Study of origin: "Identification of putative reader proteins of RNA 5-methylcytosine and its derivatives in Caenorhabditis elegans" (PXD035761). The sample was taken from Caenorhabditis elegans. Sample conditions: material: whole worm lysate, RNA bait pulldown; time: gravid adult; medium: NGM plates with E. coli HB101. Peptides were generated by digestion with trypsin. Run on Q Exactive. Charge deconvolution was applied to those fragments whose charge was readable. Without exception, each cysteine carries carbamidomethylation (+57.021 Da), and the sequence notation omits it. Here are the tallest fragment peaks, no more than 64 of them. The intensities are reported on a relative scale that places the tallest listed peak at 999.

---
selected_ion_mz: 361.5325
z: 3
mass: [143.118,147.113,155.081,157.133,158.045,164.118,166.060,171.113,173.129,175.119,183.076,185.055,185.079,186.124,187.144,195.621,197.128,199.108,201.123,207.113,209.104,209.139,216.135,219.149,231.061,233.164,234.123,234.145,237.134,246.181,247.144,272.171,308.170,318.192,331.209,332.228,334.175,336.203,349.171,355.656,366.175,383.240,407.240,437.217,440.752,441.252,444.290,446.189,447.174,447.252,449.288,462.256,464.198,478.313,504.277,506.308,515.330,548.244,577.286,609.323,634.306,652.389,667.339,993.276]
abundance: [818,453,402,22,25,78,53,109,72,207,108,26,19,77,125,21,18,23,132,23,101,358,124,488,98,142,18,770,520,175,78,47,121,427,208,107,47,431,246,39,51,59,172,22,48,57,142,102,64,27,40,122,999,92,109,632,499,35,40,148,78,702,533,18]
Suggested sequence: HVVLGIN[+0.9840]DSK - 99%
Modifications: deamidation on N7
Precursor error: -1.0 ppm
Share of listed intensity explained: 53%
Cleavages seen: 8 of 9
Protein: Nucleolar protein 56 (nol-56, Q21276)
Position in protein: 92-101
Species: Caenorhabditis elegans
Precursor neutral mass: 1081.576 Da
Order taken from the database: H1-V2
Labelled peaks: 143.118 -> internal LG-CO | 147.113 -> y1 | 171.113 -> internal LG | 209.139 -> a2 | 216.135 -> y2-H2O | 231.061 -> internal N[+0.9840]D | 234.145 -> y2 | 237.134 -> b2 | 318.192 -> b3-H2O | 336.203 -> b3 | 349.171 -> y3 | 446.189 -> y4-H2O | 447.174 -> y4-NH3 | 449.288 -> b4 | 464.198 -> y4 | 478.313 -> a5 | 506.308 -> b5 | 577.286 -> y5 | 634.306 -> y6